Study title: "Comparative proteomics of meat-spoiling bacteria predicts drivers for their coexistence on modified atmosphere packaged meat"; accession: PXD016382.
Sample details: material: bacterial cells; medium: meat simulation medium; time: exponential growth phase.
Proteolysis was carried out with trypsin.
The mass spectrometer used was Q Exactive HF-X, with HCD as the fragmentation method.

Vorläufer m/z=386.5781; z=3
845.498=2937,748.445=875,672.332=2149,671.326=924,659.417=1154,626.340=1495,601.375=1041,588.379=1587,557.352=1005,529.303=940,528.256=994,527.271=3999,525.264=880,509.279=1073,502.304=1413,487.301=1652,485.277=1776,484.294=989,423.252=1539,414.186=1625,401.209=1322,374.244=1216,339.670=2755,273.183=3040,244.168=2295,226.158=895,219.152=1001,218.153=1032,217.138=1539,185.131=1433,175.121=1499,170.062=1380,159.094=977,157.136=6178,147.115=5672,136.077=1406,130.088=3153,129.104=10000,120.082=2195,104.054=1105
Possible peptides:
* AIKPFVQNIK (confident)
PTMs: none
Monoisotopic mass: 1156.6968 Da
Explained intensity: 55%
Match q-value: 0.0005
Residues whose order the peaks leave open: A1-I2, N8-I9
Marked peaks: 120.082 is Imm-F, 129.104 is y1-H2O, 130.088 is y1-NH3, 147.115 is y1, 157.136 is a2, 185.131 is b2, 226.158 is internal KP, 374.244 is y3, 423.252 is y7^2+, 484.294 is y4-H2O, 485.277 is y4-NH3, 487.301 is y8^2+, 502.304 is y4, 557.352 is b5, 601.375 is y5, 748.445 is y6, 845.498 is y7